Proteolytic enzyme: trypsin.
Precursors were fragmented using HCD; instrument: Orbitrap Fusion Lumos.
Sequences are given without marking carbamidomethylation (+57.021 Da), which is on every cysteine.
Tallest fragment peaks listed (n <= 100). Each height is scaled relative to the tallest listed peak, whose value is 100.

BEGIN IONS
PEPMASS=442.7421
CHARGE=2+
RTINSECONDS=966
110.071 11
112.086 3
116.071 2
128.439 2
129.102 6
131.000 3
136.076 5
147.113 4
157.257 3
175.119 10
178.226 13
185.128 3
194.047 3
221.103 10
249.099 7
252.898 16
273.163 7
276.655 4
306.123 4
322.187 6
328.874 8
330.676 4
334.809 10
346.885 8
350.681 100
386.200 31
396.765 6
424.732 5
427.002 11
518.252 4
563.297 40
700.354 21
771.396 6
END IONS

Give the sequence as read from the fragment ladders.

Neutral mass 883.470 Da (precursor m/z 442.7421, 2+).

In the y series, reading runs from the C-terminus and begins at water plus a proton (19.018):
y1 175.119: +156.101 = R
y 700.354: +525.235 = a gap (residues unknown)
y 771.396: +71.042 = A
The last y ion falls 113.08 short of MH+, which corresponds to L/I

b series | from N-terminus | start H+ (1.007):
b2 185.128: +184.121 = maybe A + L/I; order not shown
b3 322.187: +137.059 = H
b 563.297: +241.110 = a gap (residues unknown)
(MH+ - H2O) less the final b ion: 303.17 = maybe F + R; order not shown

Across the two ladders, b 563.297 to the complement of y 175.119: 147.07 = F

The steps fix LAH{241.110}FR, where a mass stands for residues that they leave open. L is written for L/I.

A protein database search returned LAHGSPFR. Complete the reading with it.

241.110 = GSP (calculated 241.106)
Calculated mass 883.466 Da; observed 883.470 Da.

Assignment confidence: very high
Ions assigned: 110.071 [Imm-H], 112.086 [Imm-R-NH3], 175.119 [y1], 185.128 [b2], 322.187 [b3], 350.681 [y6²⁺], 386.200 [y7²⁺], 563.297 [b6], 700.354 [y6], 771.396 [y7]